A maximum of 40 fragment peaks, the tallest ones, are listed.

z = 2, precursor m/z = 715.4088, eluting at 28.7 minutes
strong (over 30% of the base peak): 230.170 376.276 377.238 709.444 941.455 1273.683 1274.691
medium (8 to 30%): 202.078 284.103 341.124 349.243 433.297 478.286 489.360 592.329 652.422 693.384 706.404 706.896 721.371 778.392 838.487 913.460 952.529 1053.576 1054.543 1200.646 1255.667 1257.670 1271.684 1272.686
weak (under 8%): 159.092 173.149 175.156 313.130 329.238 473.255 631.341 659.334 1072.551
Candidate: (+229.16)-VLYNYDGK(+229.16), probability 0.30; or other, probability 0.70
Fragment annotation: cleaved tag 230.170; b1 329.238; y1 376.276; y2 433.297; y4-H2O 693.384; prec-H2O^2+ 706.404; prec-NH3^2+ 706.896; b7 1054.543

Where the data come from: Sample from Chryseobacterium sp. P567. The sample: strain: WX1; material: cells; time: 24 h; medium: doxycycline degradation medium. Digestion protease: trypsin. Acquisition: HCD on Orbitrap Exploris 480.